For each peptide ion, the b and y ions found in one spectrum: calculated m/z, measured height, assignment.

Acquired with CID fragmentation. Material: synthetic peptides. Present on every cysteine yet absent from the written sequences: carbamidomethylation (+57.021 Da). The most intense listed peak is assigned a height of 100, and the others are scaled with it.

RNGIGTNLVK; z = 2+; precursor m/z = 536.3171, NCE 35
246.181,18 = y2
271.151,2 = b2
328.173,2 = b3
357.188,6 = b7²⁺
359.265,6 = y3
372.734,4 = y7²⁺
401.245,4 = y8²⁺
413.730,54 = b8²⁺
441.257,18 = b4
458.267,2 = y9²⁺
463.264,5 = b9²⁺
473.308,4 = y4
498.278,10 = b5
574.356,2 = y5
599.326,6 = b6
631.377,8 = y6
713.369,56 = b7
744.461,2 = y7
801.483,4 = y8
826.453,100 = b8
915.526,5 = y9
925.521,98 = b9

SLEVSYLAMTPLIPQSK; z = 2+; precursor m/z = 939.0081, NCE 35
442.266,1 = y8²⁺
459.256,100 = y4
572.340,4 = y5
679.330,2 = b6
774.429,6 = y14²⁺
782.477,54 = y7
792.414,4 = b7
863.451,8 = b8
883.525,27 = y8
994.491,10 = b9
1014.565,17 = y9
1085.602,15 = y10
1095.539,31 = b10
1198.686,5 = y11
1305.676,3 = b12
1361.750,1 = y12
1418.760,66 = b13
1448.782,1 = y13

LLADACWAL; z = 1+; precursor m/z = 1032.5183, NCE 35
413.239,7 = b4
484.277,3 = b5
549.249,7 = y4
620.286,6 = y5
644.307,22 = b6
735.313,2 = y6
806.350,7 = y7
830.387,57 = b7
901.424,100 = b8
919.434,18 = y8

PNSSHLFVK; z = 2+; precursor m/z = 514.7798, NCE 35
147.113,1 = y1
212.103,13 = b2
246.181,6 = y2
299.135,5 = b3
365.716,1 = y6²⁺
386.167,4 = b4
392.193,6 = b7²⁺
393.250,15 = y3
409.232,5 = y7²⁺
441.727,3 = b8²⁺
466.253,20 = y8²⁺
506.334,100 = y4
523.226,1 = b5
636.310,11 = b6
643.393,10 = y5
730.425,14 = y6
783.378,18 = b7
817.457,52 = y7
882.447,30 = b8
931.500,15 = y8

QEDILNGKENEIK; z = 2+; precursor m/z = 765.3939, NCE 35
260.197,12 = y2
373.135,6 = b3
486.219,6 = b4
503.282,12 = y4
522.788,12 = y9²⁺
579.330,19 = y10²⁺
632.325,12 = y5
636.843,25 = y11²⁺
692.341,12 = b12²⁺
701.365,100 = y12²⁺
713.346,12 = b6
817.441,25 = y7
898.463,6 = b8
931.484,38 = y8
1027.505,12 = b9
1044.568,38 = y9
1157.652,19 = y10
1270.591,12 = b11
1272.679,6 = y11
1383.675,6 = b12